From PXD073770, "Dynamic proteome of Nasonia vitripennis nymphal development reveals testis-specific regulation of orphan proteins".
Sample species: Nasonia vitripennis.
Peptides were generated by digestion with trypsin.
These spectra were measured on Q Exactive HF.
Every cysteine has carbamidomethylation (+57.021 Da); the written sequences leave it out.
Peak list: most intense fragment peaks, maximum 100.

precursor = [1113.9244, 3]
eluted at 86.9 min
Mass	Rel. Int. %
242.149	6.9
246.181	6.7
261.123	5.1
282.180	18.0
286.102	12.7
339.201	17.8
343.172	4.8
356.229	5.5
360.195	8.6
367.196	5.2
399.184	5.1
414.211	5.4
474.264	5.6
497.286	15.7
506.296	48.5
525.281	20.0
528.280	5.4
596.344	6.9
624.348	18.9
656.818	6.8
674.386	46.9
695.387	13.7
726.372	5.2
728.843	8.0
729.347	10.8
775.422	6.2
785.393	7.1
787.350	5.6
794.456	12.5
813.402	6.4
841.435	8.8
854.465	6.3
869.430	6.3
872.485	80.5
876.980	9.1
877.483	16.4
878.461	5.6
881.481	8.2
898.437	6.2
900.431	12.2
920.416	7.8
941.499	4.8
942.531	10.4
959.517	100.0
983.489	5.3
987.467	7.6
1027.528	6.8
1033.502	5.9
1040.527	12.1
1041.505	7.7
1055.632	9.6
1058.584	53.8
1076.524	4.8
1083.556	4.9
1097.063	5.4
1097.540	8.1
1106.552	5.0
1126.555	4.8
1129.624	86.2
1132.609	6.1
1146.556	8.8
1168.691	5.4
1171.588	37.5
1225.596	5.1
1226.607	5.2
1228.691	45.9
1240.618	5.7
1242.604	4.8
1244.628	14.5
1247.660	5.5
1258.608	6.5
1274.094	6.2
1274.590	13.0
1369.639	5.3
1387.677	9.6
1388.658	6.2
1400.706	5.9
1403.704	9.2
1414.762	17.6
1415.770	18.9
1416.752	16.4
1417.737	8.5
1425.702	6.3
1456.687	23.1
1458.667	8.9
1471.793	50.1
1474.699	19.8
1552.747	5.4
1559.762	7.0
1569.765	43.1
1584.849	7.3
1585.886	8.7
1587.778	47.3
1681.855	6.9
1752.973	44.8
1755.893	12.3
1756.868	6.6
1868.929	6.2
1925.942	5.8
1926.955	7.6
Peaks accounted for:
y2	246.18
y4	506.30
y6	674.39
y7	775.42
y8	872.49
y9	959.52
y10	1058.58
y11	1129.62
y12	1228.69
y13	1414.76
y14	1471.79
y17	1752.97
y17^2	876.98
b7	787.35
b8	900.43
b9	987.47
b11	1171.59
b12	1258.61
b13	1387.68
b14	1474.70
b15	1587.78
b17	1755.89
b18	1868.93
b19	1925.94
b28^2	1417.74
y8-H2O	854.47
y9-H2O	941.50
y22-H2O^2	1132.61
b12-H2O	1240.62
b13-H2O	1369.64
b14-H2O	1456.69
b14-H2O^2	728.84
b14-NH3^2	729.35
b15-H2O	1569.77
b15-H2O^2	785.39
b17-H2O^2	869.43
b21-H2O^2	1097.06
b21-NH3^2	1097.54
internal-ALG	242.15
internal-PY	261.12
internal-IPA	282.18
internal-PALG	339.20
internal-GWV	343.17
internal-PTPA	367.20
internal-GWVA	414.21
internal-PALGW	525.28
internal-PAPYV	528.28
internal-PALGWV	624.35
y17^2+i	877.48
y13+i	1415.77
b19+i	1926.96
Sequences that fit:
1) GSPFFNHLSAISESIPALGWVAVSPTPAPYVK, probability 99%
Chemical formula: C158H235N37O43
Monoisotopic mass: 3338.7339 Da
Error: +5.2 ppm
Intensity explained: 74%
Neutral mass: 3338.751 Da
Residues the ladder does not order: G1-H7, A10-I11, P16-A17, P27-A28, P29-Y30, V31-K32